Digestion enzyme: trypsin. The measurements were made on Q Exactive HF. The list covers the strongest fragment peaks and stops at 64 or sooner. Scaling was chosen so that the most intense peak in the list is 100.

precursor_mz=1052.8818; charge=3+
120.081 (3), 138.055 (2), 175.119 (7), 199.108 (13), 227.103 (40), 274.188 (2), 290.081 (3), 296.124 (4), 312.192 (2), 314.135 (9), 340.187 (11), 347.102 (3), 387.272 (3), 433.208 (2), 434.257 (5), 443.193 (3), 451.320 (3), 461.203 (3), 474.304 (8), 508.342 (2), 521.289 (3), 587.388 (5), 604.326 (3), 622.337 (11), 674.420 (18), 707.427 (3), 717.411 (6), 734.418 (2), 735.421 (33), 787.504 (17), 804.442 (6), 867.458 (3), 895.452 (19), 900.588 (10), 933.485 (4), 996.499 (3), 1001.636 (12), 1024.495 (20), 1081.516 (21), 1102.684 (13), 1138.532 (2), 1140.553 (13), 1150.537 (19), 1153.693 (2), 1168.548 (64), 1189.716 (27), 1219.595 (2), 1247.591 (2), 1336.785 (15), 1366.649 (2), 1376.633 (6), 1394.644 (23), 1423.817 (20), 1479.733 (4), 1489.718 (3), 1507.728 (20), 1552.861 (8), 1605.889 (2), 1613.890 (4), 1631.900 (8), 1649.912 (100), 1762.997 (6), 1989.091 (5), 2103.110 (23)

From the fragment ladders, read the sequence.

Neutral precursor mass: 3155.624 Da, from m/z 1052.8818 at charge 3+.

y series (read from the C-terminus; start 19.018, water plus a proton):
y1 175.119: +156.101 = R
y2 274.188: +99.069 = V
y3 387.272: +113.084 = L/I
y4 474.304: +87.032 = S
y5 587.388: +113.084 = L/I
y6 674.420: +87.032 = S
y7 787.504: +113.084 = L/I
y8 900.588: +113.084 = L/I
y9 1001.636: +101.048 = T
y10 1102.684: +101.048 = T
y11 1189.716: +87.032 = S
y12 1336.785: +147.069 = F
y13 1423.817: +87.032 = S
y14 1552.861: +129.044 = E
y15 1649.912: +97.051 = P
y16 1762.997: +113.085 = L/I
y18 1989.091: +226.094 = a gap, perhaps E + P
Step from the last y ion to MH+: 1167.54 = a gap, left open

b ions in order from the N-terminus, measured from a proton (1.007):
b1 434.257: +433.250 = E with the terminal +304.21
b2 521.289: +87.032 = S
b3 622.337: +101.048 = T
b4 735.421: +113.084 = L/I
b5 895.452: +160.031 = C(+57.02)
b6 1024.495: +129.043 = E
b7 1081.516: +57.021 = G
b8 1168.548: +87.032 = S
b10 1394.644: +226.096 = a gap, perhaps E + P
b11 1507.728: +113.084 = L/I

That gives (tmtpro)-ESTLC(cam)EGS[226.096 Da]LPESFSTTLLSLSLVR; these steps do not settle the rest. Any L could be I.

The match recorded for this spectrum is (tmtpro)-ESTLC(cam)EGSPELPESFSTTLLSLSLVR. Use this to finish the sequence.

- PE: calculated 226.095, observed 226.096
Calculated mass 3155.623 Da; observed 3155.624 Da.

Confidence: 99%
What each peak is:
120.081,imm F
175.119,y1
199.108,internal-PE-CO
227.103,internal-PE
274.188,y2
290.081,internal-C(cam)E
296.124,internal-SPE-H2O
314.135,internal-SPE
340.187,internal-PEL
347.102,internal-C(cam)EG
387.272,y3
434.257,b1
461.203,internal-PESF
474.304,y4
521.289,b2
587.388,y5
604.326,b3-H2O
622.337,b3
674.420,y6
707.427,a4
717.411,b4-H2O
735.421,b4
787.504,y7
867.458,a5
895.452,b5
900.588,y8
996.499,a6
1001.636,y9
1024.495,b6
1081.516,b7
1102.684,y10
1140.553,a8
1150.537,b8-H2O
1168.548,b8
1189.716,y11
1247.591,b9-H2O
1336.785,y12
1366.649,a10
1376.633,b10-H2O
1394.644,b10
1423.817,y13
1479.733,a11
1489.718,b11-H2O
1507.728,b11
1552.861,y14
1631.900,y15-H2O
1649.912,y15
1762.997,y16
1989.091,y18